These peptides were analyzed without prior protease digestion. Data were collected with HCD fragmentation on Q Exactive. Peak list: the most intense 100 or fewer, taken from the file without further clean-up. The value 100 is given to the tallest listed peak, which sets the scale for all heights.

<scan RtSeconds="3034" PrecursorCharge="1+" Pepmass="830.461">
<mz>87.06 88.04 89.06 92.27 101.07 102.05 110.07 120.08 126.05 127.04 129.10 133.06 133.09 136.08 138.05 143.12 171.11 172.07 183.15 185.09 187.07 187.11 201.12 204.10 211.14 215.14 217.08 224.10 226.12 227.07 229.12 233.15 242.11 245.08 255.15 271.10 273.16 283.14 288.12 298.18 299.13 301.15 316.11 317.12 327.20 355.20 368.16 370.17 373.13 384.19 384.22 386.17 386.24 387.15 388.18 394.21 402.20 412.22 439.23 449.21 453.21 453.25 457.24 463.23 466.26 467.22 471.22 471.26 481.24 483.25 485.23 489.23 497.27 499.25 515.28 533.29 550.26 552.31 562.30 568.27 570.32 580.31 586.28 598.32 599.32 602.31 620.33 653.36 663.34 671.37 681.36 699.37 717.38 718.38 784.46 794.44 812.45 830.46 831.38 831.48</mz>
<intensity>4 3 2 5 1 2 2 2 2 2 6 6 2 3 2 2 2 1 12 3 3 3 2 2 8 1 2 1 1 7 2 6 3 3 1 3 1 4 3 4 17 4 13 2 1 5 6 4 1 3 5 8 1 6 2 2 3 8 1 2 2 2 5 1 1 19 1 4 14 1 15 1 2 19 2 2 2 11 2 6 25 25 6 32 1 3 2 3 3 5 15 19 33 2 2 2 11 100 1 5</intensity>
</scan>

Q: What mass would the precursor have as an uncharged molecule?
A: Using (m/z − 1.00728) × 1, the mass is 829.454 Da.

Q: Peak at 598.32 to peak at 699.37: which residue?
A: Gap 101.05: threonine (T), residue mass 101.05.

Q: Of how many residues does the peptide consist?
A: Length: 9 residues.

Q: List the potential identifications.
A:
  LPSGGSVTL [confident, 99%]

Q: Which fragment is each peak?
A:
ion	m/z
a2	183.15
int(PS)	185.09
int(SV)	187.11
int(VT)	201.12
b2	211.14
y2-H2O	215.14
int(PSG-H2O)	224.10
y2	233.15
int(PSG)	242.11
b3	298.18
int(PSGG)	299.13
int(GGSV)	301.15
a4	327.20
b4	355.20
a5	384.22
int(PSGGS)	386.17
b5-H2O	394.21
b5	412.22
a6	471.26
b6-H2O	481.24
int(PSGGSV)	485.23
b6	499.25
y6-H2O	515.28
y6	533.29
a7	570.32
b7-H2O	580.31
b7	598.32
b7+i	599.32
y7-H2O	602.31
y7	620.33
a8	671.37
b8-H2O	681.36
b8	699.37
y8	717.38
y8+i	718.38
precursor-H2O	812.45
precursor	830.46

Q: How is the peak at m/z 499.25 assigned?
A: m/z 499.25 = b6; the first 6 residues (LPSGGS), charge 1+.

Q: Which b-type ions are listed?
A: b2, b3, b4, b5, b6, b7 and b8.

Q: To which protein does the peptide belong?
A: Protein-lysine N-methyltransferase EEF2KMT (EEF2KMT, Q96G04), residues 114 to 122.